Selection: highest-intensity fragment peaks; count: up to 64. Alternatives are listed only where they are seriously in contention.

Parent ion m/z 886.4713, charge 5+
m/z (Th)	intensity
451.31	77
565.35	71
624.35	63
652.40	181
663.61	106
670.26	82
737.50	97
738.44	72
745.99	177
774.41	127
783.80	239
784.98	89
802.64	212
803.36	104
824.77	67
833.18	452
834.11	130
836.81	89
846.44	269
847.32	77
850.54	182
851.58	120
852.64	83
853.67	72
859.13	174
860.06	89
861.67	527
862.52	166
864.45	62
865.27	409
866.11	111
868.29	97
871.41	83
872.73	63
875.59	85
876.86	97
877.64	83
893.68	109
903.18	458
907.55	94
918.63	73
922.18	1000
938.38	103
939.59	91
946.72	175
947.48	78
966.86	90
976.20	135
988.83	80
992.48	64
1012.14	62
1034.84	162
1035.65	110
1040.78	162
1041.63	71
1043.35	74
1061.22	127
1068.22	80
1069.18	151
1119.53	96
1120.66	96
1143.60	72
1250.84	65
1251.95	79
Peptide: [TMTpro]-GDFFPPERPQQLPHGLGGIGMGLGPGGQPIDANHLNK[TMTpro] with an M+1 precursor 65% or [TMTpro]-GDFFPPERPQQLPHGLGGIGMGLGPGGQPIDAN[Deamidated]HLNK[TMTpro] 10% or [TMTpro]-GDFFPPERPQQLPHGLGGIGMGLGPGGQ[Deamidated]PIDANHLNK[TMTpro] 5% or something unlisted 20%
Peak identities for the first candidate:
y1+: 451.31
y2+: 565.35
b3+: 624.35
y9++: 663.61
b18+++: 745.99
b11++ or b20+++: 802.64
y13++: 833.18
b21+++: 846.44
b12++: 859.13
y14++: 861.67
b22+++: 865.27
b5+: 868.29
b23+++: 903.18
b13++: 907.55
b24+++: 922.18
y16++: 946.72
b14++: 976.20
y17++: 1012.14
y18++: 1040.78
b16++: 1061.22

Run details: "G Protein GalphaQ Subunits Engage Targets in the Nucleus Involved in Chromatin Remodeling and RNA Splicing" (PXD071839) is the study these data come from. The sample was prepared from Homo sapiens. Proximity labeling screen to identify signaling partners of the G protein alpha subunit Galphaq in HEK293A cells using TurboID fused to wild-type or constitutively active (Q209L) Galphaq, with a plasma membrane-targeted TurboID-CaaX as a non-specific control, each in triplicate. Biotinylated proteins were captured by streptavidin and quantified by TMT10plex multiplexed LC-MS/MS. Experimental condition: strain: HEK293A; material: cells; extract: streptavidin pulldown of biotinylated proteins; multiplexed conditions: Galphaq(Q209L)-TurboID, Galphaq(wild type)-TurboID, TurboID-CaaX control. Peptides were produced with trypsin as the protease. Instrument: Orbitrap Fusion, CID. Fragment m/z values are accurate only to about 0.5.